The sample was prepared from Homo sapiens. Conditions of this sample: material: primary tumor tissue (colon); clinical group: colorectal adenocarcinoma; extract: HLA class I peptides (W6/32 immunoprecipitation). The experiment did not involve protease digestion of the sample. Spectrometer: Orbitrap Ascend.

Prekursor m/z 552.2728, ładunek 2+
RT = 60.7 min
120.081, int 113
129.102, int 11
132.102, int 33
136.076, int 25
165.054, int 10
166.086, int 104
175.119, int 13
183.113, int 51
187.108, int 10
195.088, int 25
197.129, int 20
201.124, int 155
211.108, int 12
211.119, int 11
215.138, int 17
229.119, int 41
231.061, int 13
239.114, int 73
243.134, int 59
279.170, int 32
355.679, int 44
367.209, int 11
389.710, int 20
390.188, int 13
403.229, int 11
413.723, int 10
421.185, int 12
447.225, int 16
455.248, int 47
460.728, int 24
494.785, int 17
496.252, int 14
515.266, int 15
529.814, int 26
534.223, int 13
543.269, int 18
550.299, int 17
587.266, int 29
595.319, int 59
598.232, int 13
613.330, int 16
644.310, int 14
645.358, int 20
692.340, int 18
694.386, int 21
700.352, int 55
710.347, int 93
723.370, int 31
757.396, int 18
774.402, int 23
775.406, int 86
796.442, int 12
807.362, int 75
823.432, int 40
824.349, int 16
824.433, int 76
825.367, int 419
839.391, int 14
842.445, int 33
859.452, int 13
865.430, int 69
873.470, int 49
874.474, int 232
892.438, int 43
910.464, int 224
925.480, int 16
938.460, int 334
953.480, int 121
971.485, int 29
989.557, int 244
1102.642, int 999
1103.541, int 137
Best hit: THKEVDDLF
Probability correct: 99%
Mods: none
Elemental formula: C49H74N12O17
Monoisotopic mass: 1102.5295 Da
Intensity explained: 39%
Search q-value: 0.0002
From protein: Calmodulin-like protein 4 (CALML4, Q96GE6)
Neutral mass: 1102.531 Da
Order not shown by the fragments: T1-H2
Fragment annotation: b7 = 825.367 | b8 = 938.460 | a8 = 910.464 | parent = 1103.541 | immonium F = 120.081 | y1 = 166.086 | b6 = 710.347 | b7-H2O = 807.362 | b2 = 239.114 | y7 = 865.430 | b5 = 595.319 | b6++ = 355.679 | y2 = 279.170 | b8-H2O++ = 460.728 | parent-H2O++ = 543.269 | b6-H2O = 692.340 | b4 = 496.252 | a2 = 211.119 | b3 = 367.209
Likely co-fragmented peptide: EVVERVEEL [z=2] - y1 = 132.102 | b2 = 229.119 | y3 = 390.188 | b5 = 613.330 | y5 = 645.358 | y6 = 774.402 | y7 = 873.470